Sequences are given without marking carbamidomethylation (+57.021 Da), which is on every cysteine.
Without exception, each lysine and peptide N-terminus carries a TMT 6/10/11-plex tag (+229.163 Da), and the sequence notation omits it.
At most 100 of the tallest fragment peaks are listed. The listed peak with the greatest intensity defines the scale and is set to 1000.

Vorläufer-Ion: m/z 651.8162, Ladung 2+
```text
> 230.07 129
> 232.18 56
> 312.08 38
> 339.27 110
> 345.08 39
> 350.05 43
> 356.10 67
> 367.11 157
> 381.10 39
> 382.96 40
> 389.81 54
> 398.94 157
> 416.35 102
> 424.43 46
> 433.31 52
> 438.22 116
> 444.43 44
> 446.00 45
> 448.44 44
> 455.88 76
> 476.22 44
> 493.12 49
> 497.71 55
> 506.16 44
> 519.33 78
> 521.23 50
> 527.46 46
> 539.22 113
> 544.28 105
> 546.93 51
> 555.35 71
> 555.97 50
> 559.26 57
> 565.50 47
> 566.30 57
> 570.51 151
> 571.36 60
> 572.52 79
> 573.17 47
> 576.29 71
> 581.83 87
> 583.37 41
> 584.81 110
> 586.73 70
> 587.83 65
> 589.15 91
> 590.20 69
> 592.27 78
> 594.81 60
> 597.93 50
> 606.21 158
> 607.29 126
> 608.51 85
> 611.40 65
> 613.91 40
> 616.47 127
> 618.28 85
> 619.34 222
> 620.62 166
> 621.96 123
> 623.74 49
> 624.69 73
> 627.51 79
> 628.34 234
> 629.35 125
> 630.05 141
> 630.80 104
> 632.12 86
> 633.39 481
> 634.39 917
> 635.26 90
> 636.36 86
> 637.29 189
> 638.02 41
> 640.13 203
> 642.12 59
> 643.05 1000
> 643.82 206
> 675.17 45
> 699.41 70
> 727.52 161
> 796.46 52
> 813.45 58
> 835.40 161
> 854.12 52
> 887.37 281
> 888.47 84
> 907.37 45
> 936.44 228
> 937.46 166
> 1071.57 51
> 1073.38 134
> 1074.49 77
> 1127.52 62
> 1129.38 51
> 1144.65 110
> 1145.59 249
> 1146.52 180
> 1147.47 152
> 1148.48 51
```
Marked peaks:
y2: 232.18
y4: 416.35
y5: 576.29
y7: 835.40
y8: 936.44
b1: 367.11
b3: 628.34
b4: 727.52
b5: 887.37
b7: 1071.57
y5-NH3: 559.26
a1: 339.27
a4: 699.41
precursor-H2O²⁺: 643.05
b3 isotope: 629.35
b5 isotope: 888.47
y8 isotope: 937.46
Putative IDs:
- HTCVCPSGR, very high, 99%
Mods: only the fixed ones; Monoisotopic mass: 1301.6172 Da; Precursor mass error: +0.5 ppm; Cleavages seen: 6 of 8; Protein: Protocadherin Fat 1 (FAT1, Q14517); Residues: 3814-3822

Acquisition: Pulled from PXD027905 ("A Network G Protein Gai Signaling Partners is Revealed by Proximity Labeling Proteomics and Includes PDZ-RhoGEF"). Source organism: Homo sapiens. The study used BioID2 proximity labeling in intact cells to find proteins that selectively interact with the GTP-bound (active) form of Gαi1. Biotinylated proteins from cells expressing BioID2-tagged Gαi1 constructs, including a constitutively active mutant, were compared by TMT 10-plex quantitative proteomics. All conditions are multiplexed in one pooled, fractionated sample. Reduction with DTT, chloroacetamide alkylation, trypsin digestion, C18 desalting, TMT10plex labeling, pooled, high-pH reversed-phase fractionation into 8 fractions; nano-LC C18 50 cm, Orbitrap Fusion, multinotch SPS-MS3 quantitation. Digestion protease: trypsin. The mass spectrometer used was Orbitrap Fusion, with CID as the fragmentation method. Fragments were measured at unit resolution, so match them within 0.5 m/z.